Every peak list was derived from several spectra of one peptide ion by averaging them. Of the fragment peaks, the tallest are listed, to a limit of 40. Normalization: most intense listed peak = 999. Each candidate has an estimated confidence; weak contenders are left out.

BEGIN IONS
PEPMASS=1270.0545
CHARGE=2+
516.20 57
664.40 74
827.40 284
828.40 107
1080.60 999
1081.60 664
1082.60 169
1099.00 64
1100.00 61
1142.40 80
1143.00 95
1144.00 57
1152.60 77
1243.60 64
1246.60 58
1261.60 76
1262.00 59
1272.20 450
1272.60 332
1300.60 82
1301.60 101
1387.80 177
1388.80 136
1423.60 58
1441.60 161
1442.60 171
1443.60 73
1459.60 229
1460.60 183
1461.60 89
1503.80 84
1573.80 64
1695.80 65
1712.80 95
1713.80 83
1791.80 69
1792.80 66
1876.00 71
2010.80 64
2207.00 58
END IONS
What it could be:
* GVVSWGYGC[Carbamidomethyl]ADSGYPGVYTEVC[Carbamidomethyl]R (0.90)
Explained intensity: 68% | Residues whose order the peaks leave open: G1-V3, G6-C9, A10-D11, P15-V17, T19-R23
Fragment ions: 664.40 is y(5); 827.40 is y(6); 828.40 is y(6) isotope; 1080.60 is y(9); 1081.60 is y(9) isotope; 1099.00 is y(19) 2+; 1142.40 is y(20) 2+; 1152.60 is b(11); 1243.60 is y(10); 1300.60 is y(11); 1387.80 is y(12); 1388.80 is y(12) isotope; 1441.60 is b(14)-H2O; 1442.60 is b(14)-NH3; 1443.60 is b(14)-NH3 isotope; 1459.60 is b(14); 1460.60 is b(14) isotope; 1573.80 is y(14); 1695.80 is b(17)-NH3; 1712.80 is b(17); 1713.80 is b(17) isotope; 1876.00 is b(18); 2010.80 is y(18)

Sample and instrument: Source organism: Danio rerio. Acquired with CID fragmentation. Fragment tolerance: 0.5 m/z.